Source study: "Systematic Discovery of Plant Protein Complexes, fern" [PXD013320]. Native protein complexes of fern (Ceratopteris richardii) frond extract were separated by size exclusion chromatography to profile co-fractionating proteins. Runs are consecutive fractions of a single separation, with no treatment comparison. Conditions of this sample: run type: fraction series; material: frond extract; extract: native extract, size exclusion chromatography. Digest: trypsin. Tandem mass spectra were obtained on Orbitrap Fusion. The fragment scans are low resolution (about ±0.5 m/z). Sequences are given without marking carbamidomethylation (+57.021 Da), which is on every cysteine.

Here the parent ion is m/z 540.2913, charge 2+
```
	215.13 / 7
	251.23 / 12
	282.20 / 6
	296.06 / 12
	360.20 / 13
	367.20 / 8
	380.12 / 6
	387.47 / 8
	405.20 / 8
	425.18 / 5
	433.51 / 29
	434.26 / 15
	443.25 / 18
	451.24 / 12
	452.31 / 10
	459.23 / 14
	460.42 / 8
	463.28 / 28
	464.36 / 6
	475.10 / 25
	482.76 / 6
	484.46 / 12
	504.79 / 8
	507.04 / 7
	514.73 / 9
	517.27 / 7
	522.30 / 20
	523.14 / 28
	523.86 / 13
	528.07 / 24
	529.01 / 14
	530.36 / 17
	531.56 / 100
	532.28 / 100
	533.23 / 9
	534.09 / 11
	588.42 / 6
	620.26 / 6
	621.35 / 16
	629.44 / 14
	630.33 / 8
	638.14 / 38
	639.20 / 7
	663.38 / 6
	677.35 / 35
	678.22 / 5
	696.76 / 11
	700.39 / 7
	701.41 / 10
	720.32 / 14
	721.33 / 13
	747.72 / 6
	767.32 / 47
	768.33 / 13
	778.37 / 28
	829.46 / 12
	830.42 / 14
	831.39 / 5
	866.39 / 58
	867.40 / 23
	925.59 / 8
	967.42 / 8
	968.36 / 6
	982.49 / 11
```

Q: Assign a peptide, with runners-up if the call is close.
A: SYEAVAVVNK (very strong, 99%)

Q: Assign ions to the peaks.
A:
p-H2O++ 531.56
a5 522.30
y5 530.36
b6 621.35
b7 720.32
y6 629.44
y4 459.23
y3 360.20
b4 451.24
y8 829.46
b2 251.23
y7 700.39
b3 380.12

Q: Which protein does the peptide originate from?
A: Transferrin-like domain-containing protein (KP509_07G072700, A0A8T2UMJ5), residues 204 to 213.